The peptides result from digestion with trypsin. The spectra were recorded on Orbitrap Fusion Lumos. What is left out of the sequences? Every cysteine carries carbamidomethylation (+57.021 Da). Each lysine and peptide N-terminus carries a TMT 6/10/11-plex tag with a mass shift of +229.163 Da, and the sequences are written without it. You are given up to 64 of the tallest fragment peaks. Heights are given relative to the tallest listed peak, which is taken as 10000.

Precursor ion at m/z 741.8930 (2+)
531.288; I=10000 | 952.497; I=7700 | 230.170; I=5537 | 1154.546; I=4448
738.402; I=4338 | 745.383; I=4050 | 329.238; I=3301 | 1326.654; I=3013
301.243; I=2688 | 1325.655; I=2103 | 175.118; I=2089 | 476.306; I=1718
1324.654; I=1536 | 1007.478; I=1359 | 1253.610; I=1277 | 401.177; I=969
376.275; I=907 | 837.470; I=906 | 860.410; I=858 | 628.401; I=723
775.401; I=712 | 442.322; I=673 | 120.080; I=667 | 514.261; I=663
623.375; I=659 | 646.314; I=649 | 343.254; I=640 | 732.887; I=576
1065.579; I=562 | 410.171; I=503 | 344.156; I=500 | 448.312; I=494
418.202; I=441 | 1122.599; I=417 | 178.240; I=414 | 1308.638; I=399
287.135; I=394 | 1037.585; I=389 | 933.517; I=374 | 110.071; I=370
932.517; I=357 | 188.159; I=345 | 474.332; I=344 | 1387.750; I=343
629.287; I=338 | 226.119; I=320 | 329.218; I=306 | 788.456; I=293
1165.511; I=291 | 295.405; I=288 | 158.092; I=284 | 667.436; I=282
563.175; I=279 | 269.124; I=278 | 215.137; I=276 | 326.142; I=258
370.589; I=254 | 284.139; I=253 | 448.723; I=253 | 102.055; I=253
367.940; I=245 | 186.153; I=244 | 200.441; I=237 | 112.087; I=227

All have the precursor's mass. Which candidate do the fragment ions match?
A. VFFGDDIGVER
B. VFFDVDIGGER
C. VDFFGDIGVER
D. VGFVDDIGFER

Select B (VFFDVDIGGER). Matched b and y ion counts: 7 for A, 16 for B, 5 for C and 3 for D.

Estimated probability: 0.99
Peaks accounted for: 102.055 -> imm. E | 112.087 -> imm. R-NH3 | 120.080 -> imm. F | 158.092 -> y1-NH3 | 175.118 -> y1 | 230.170 -> intact tag | 287.135 -> y2-NH3 | 301.243 -> a1 | 329.238 -> b1 | 344.156 -> y3-NH3 | 401.177 -> y4-NH3 | 410.171 -> int. FFD | 418.202 -> y4 | 448.312 -> a2 | 476.306 -> b2 | 514.261 -> y5-NH3 | 531.288 -> y5 | 623.375 -> b3 | 629.287 -> y6-NH3 | 646.314 -> y6 | 732.887 -> p-H2O²⁺ | 738.402 -> b4 | 745.383 -> y7 | 837.470 -> b5 | 860.410 -> y8 | 952.497 -> b6 | 1007.478 -> y9 | 1037.585 -> a7 | 1065.579 -> b7 | 1122.599 -> b8 | 1154.546 -> y10